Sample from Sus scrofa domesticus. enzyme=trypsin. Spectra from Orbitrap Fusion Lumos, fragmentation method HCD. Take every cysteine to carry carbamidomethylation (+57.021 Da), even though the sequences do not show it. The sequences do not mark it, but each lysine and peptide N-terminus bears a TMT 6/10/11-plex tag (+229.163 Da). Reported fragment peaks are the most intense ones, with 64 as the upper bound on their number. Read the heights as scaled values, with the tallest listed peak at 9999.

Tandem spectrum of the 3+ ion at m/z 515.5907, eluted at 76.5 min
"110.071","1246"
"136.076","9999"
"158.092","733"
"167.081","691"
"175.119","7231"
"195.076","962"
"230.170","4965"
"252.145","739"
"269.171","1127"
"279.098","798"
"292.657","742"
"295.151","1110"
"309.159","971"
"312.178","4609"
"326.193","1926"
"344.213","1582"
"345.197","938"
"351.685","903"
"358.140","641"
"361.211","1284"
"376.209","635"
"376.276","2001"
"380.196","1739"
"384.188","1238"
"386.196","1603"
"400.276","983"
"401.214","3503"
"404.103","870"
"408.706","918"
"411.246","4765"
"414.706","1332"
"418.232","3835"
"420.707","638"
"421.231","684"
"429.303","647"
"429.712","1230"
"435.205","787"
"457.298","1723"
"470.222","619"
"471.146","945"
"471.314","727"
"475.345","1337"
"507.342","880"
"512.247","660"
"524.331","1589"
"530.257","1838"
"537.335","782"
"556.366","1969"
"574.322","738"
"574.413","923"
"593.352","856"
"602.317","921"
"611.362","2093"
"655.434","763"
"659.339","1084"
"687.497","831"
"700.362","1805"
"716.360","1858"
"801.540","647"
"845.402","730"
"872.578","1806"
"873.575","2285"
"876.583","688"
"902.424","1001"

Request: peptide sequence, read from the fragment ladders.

For the precursor at m/z 515.5907 in charge state 3+, the neutral mass is 1543.750 Da.

The y series is read from the C-terminus and starts from water plus a proton (19.018):
y1 175.119: +156.101 = R
y3 401.214: +226.095 = maybe E + P; order not shown
y4 530.257: +129.043 = E
y6 700.362: +170.105 = maybe A + V, or G + L/I; order not shown
Step from the final y ion to the whole peptide (MH+): 844.40 = unidentified residues

The b series is read from the N-terminus and starts from a proton (1.007):
b1 361.211: +360.204 = M with the terminal +229.16
b2 418.232: +57.021 = G
b4 602.317: +184.085 = maybe P + S; order not shown
b5 659.339: +57.022 = G
b6 716.360: +57.021 = G
b7 845.402: +129.042 = E
b8 902.424: +57.022 = G

b 902.424 plus y 530.257 differs from the neutral mass plus two protons by 113.08 = L/I

These singly charged ions give only part of the sequence: MG[184.085 Da]GGEGLE[226.095 Da]R. L = Leu or Ile.

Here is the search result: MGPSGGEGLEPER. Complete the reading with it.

PS accounts for the 184.085 gap (calc. 184.085).
PE accounts for the 226.095 gap (calc. 226.095).
The peptide's calculated mass is 1543.750 Da.

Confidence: firm, 99%
Fragment assignments: 175.119 [y1], 401.214 [y3], 530.257 [y4], 700.362 [y6], 361.211 [b1], 418.232 [b2], 602.317 [b4], 659.339 [b5], 716.360 [b6], 845.402 [b7], 902.424 [b8], 158.092 [y1-NH3], 384.188 [y3-NH3], 512.247 [y4-H2O], 435.205 [y8-NH3 2+], 574.322 [a4], 230.170 [cleaved tag]